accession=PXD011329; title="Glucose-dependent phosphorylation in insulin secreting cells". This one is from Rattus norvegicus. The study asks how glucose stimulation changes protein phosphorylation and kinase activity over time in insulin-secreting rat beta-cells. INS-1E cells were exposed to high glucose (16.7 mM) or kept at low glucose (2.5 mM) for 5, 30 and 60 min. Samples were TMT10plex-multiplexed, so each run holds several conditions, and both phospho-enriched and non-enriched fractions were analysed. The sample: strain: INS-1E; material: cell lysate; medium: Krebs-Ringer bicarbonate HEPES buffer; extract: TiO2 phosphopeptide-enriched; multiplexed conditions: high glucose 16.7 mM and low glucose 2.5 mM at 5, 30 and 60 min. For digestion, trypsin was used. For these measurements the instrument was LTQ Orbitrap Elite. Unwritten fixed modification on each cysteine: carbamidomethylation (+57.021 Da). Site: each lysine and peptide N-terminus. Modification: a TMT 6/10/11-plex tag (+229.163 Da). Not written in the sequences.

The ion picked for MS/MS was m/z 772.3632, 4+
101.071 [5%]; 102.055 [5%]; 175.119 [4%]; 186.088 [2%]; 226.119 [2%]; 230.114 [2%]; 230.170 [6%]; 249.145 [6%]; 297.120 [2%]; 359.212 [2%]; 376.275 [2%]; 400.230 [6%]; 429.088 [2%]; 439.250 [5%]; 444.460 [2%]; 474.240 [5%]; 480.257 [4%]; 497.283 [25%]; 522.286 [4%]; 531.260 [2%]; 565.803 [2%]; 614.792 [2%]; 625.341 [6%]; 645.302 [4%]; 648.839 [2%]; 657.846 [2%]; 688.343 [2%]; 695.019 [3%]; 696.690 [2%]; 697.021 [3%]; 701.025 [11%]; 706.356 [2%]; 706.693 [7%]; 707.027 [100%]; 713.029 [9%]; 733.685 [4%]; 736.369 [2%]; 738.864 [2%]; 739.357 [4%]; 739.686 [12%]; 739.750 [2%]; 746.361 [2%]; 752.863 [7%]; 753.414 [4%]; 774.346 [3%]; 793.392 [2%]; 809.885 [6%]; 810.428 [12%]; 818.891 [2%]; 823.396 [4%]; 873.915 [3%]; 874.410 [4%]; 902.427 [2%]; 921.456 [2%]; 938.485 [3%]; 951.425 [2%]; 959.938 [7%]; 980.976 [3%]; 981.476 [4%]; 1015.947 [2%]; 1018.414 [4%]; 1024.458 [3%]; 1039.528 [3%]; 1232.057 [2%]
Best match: EDGNEEDKENQGDETQGQQPPQR, 0.99
Modifications: only the fixed ones
Formula: C118[13C]8H198N36[15N]2O52
Explained intensity: 41%
Bonds covered: 19 of 22
Precursor neutral mass: 3085.424 Da
Peak annotations:
101.071  imm(Q)
102.055  imm(E)
175.119  y1
230.170  tag ion
249.145  y4++
359.212  b1
400.230  y3
474.240  b2
480.257  y4-NH3
497.283  y4
531.260  b3
625.341  y5
645.302  b4
688.343  b8++
736.369  y6-NH3
752.863  b9++
774.346  b5
793.392  y7-NH3
809.885  b10++
810.428  y7
873.915  b11++
874.410  b11++ isotope
902.427  b12++
921.456  y8-NH3
938.485  y8
951.425  b13-NH3++
959.938  b13++
1015.947  b14-NH3++
1018.414  b7
1024.458  b14++
1039.528  y9